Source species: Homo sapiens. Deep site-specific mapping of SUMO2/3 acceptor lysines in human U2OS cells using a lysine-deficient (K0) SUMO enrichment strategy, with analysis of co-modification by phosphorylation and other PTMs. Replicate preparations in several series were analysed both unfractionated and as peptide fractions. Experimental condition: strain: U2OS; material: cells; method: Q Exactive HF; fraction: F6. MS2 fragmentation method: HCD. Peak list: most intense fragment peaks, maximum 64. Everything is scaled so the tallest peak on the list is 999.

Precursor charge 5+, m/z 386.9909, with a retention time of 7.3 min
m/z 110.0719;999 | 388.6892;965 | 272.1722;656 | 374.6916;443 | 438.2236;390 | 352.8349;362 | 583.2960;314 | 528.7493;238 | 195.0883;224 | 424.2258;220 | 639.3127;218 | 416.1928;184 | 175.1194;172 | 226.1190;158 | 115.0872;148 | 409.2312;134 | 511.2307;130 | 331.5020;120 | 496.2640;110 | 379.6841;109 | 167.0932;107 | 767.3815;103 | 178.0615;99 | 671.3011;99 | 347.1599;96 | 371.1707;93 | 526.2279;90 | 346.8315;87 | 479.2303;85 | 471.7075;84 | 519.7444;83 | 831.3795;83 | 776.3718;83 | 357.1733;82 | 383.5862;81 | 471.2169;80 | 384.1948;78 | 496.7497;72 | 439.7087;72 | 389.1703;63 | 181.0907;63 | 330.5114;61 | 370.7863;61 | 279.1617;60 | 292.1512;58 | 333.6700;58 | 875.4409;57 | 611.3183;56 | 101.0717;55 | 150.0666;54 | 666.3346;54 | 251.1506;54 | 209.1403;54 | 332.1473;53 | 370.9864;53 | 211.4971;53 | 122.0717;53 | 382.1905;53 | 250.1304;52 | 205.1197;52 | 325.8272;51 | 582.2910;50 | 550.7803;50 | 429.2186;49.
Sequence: GHGHHIHVPQTM(+15.99)SSHPR (confident, 99%)
PTMs: oxidation on M12
Chemical formula: C81H123N31O23S
Error: +2.7 ppm
Backbone bonds with an ion: 12 of 16
Source protein: E3 ubiquitin-protein ligase Arkadia (RNF111, Q6ZNA4)
Position in protein: 784-800
Protein's organism: Homo sapiens
Order not shown by the fragments: G1-H2, G3-H4, P9-Q10, T11-M12
Assignments:
m/z 110.0719;999 "Imm-H" | 388.6892;965 "b7²⁺" | 272.1722;656 "y2" | 374.6916;443 "none" | 438.2236;390 "b8²⁺" | 352.8349;362 "y9³⁺" | 583.2960;314 "y5" | 528.7493;238 "y9²⁺" | 195.0883;224 "b2" | 424.2258;220 "none" | 639.3127;218 "b6" | 416.1928;184 "y7²⁺" | 175.1194;172 "y1" | 226.1190;158 "int(PQ)" | 115.0872;148 "none" | 409.2312;134 "y3" | 511.2307;130 "none" | 331.5020;120 "none" | 496.2640;110 "y4" | 379.6841;109 "b7-H2O²⁺" | 167.0932;107 "a2" | 767.3815;103 "y7-CH4SO" | 178.0615;99 "none" | 671.3011;99 "none" | 347.1599;96 "none" | 371.1707;93 "none" | 526.2279;90 "b5" | 346.8315;87 "none" | 479.2303;85 "b13³⁺" | 471.7075;84 "y8-NH3²⁺" | 519.7444;83 "y9-H2O²⁺" | 831.3795;83 "y7" | 776.3718;83 "b7" | 357.1733;82 "none" | 383.5862;81 "p-NH3⁵⁺" | 471.2169;80 "y8-H2O²⁺" | 384.1948;78 "y7-CH4SO²⁺" | 496.7497;72 "y9-CH4SO²⁺" | 439.7087;72 "none" | 389.1703;63 "b4" | 181.0907;63 "none" | 330.5114;61 "none" | 370.7863;61 "none" | 279.1617;60 "none" | 292.1512;58 "y5²⁺" | 333.6700;58 "none" | 875.4409;57 "b8" | 611.3183;56 "a6" | 101.0717;55 "Imm-Q" | 150.0666;54 "none" | 666.3346;54 "y6-CH4SO" | 251.1506;54 "int(HI)" | 209.1403;54 "none" | 332.1473;53 "int(HGH)" | 370.9864;53 "none" | 211.4971;53 "none" | 122.0717;53 "none" | 382.1905;53 "none" | 250.1304;52 "none" | 205.1197;52 "y3²⁺" | 325.8272;51 "none" | 582.2910;50 "none" | 550.7803;50 "b10²⁺" | 429.2186;49 "b8-H2O²⁺".